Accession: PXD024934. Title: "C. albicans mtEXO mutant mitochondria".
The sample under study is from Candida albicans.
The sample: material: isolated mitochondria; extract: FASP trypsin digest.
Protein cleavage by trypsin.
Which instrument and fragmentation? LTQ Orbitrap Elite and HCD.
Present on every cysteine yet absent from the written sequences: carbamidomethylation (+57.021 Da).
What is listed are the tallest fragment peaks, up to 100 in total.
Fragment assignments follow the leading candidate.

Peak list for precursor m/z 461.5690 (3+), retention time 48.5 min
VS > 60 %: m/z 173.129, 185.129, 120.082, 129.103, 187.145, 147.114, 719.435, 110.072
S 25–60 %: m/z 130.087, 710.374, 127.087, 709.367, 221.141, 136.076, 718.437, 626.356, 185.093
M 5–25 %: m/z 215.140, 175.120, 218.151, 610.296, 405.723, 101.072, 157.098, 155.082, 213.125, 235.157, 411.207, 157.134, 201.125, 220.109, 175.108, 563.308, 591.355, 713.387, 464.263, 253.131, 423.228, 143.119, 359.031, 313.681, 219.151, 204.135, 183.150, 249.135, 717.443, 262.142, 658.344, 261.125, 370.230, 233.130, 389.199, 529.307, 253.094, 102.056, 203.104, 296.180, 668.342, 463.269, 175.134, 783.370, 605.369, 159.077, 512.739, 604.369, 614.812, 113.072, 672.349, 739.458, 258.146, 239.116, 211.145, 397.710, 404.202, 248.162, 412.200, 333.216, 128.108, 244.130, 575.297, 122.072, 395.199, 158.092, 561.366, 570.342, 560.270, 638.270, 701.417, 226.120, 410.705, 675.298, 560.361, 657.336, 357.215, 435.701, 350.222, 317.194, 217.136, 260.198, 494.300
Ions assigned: 110.07: immonium H | 120.08: immonium F | 127.09: a2 | 129.10: y1-H2O | 130.09: y1-NH3 | 136.08: immonium Y | 147.11: y1 | 155.08: b2 | 201.13: y2-NH3 | 218.15: y2 | 296.18: y5^2+ | 494.30: y4 | 591.36: y5 | 614.81: y10^2+
Call: GPFDHTHPYLAK (90%)
Modifications: none; Chemical formula: C65H91N17O17; Calculated monoisotopic mass: 1381.6779 Da; Mass error: +5.3 ppm; Bonds covered: 5 of 11; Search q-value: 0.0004; Stretches of unproven order: G1-P2, F3-H7, Y9-L10